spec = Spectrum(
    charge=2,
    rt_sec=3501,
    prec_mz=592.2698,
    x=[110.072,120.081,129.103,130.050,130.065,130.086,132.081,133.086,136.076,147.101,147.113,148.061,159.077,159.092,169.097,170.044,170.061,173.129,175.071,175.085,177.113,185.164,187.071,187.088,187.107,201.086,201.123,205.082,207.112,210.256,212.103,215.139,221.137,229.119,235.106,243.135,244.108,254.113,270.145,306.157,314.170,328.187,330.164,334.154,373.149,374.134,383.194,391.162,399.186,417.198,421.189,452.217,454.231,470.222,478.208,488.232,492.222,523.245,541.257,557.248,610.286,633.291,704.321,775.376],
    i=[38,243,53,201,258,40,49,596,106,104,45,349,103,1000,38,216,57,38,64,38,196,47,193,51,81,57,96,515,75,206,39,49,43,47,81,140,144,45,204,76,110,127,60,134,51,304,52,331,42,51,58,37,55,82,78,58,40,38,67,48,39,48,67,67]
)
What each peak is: 148.061: y(1); 205.082: y(2); 391.162: y(3); 175.071: b(2); 417.198: b(4); 488.232: b(5); 130.050: y(1)-H2O; 187.071: y(2)-H2O; 373.149: y(3)-H2O; 270.145: b(3)-H2O; 399.186: b(4)-H2O; 470.222: b(5)-H2O; 541.257: b(6)-H2O; 159.077: internal-AS; 173.129: internal-SL-CO; 201.086: internal-EA; 201.123: internal-SL; 207.112: internal-SF-CO; 215.139: internal-LE-CO; 235.106: internal-SF; 243.135: internal-LE; 244.108: internal-WG; 314.170: internal-LEA; 330.164: internal-SLE; 334.154: internal-FW; 421.189: internal-SFW; 478.208: internal-SFWG; 492.222: internal-ASFW; 120.081: imm(F); 159.092: imm(W)
Best match: SSLEAASFWGE
Match probability: 0.99
Alternative assignments: n/a
Modified residues: none | Chemical formula: C53H74N12O19 | Monoisotopic mass: 1182.5193 Da | Intensity explained: 58% | Bonds covered: 6 of 10 | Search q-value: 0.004 | Taxon: Homo sapiens | Observed mass: 1182.525 Da

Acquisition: The sample originates from Homo sapiens. For digestion, trypsin was used. The peptide ions were fragmented by HCD; the mass spectrometer was LTQ Orbitrap.